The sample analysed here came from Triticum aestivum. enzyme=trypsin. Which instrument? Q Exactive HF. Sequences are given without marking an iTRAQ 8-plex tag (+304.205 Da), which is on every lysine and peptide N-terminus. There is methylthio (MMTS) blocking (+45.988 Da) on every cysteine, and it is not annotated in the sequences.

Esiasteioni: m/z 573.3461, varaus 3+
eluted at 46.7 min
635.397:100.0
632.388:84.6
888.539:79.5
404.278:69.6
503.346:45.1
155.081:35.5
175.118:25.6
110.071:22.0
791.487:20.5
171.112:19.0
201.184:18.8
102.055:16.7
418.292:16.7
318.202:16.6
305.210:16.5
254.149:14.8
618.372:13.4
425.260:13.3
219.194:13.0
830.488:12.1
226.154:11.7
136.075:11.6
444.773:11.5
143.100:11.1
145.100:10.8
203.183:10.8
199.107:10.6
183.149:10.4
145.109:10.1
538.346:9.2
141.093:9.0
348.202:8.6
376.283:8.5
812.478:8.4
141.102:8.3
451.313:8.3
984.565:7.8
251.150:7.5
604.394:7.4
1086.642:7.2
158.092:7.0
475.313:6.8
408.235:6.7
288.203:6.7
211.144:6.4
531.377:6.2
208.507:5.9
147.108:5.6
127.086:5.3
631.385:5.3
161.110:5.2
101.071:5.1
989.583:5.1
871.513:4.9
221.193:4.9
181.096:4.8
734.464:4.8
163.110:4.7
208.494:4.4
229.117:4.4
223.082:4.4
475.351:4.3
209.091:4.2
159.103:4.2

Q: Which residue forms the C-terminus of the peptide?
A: Arginine [R].

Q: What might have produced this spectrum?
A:
1. VVEPTPGVPLHLR [99%]

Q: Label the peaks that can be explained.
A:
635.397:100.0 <y_5>
632.388:84.6 <b_3>
888.539:79.5 <y_8>
404.278:69.6 <b_1>
503.346:45.1 <b_2>
155.081:35.5 <internal-PG>
175.118:25.6 <y_1>
110.071:22.0 <Imm-H>
791.487:20.5 <y_7>
171.112:19.0 <internal-PT-CO>
201.184:18.8 <?>
102.055:16.7 <Imm-E>
418.292:16.7 <?>
318.202:16.6 <y_5++>
305.210:16.5 <tag ion>
254.149:14.8 <internal-PGV>
618.372:13.4 <y_5-NH3>
425.260:13.3 <y_3>
219.194:13.0 <?>
830.488:12.1 <b_5>
226.154:11.7 <?>
136.075:11.6 <?>
444.773:11.5 <y_8++>
143.100:11.1 <?>
145.100:10.8 <?>
203.183:10.8 <?>
199.107:10.6 <internal-PT>
183.149:10.4 <internal-PL-CO>
145.109:10.1 <?>
538.346:9.2 <y_4>
141.093:9.0 <?>
348.202:8.6 <internal-PLH>
376.283:8.5 <a_1>
812.478:8.4 <b_5-H2O>
141.102:8.3 <?>
451.313:8.3 <?>
984.565:7.8 <b_7>
251.150:7.5 <internal-LH>
604.394:7.4 <a_3>
1086.642:7.2 <y_10>
158.092:7.0 <y_1-NH3>
475.313:6.8 <?>
408.235:6.7 <y_3-NH3>
288.203:6.7 <y_2>
211.144:6.4 <internal-PL>
531.377:6.2 <?>
208.507:5.9 <?>
147.108:5.6 <?>
127.086:5.3 <internal-PG-CO>
631.385:5.3 <?>
161.110:5.2 <?>
101.071:5.1 <?>
989.583:5.1 <y_9>
871.513:4.9 <y_8-NH3>
221.193:4.9 <?>
181.096:4.8 <internal-PT-H2O>
734.464:4.8 <y_6>
163.110:4.7 <?>
208.494:4.4 <?>
229.117:4.4 <internal-VE>
223.082:4.4 <?>
475.351:4.3 <a_2>
209.091:4.2 <?>
159.103:4.2 <?>

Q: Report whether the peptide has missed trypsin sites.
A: None were missed.

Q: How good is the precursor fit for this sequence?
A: The calculated m/z equals 573.3471; accordingly, the error equals -1.7 ppm.

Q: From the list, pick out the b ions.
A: b1, b2, b3, b5 and b7.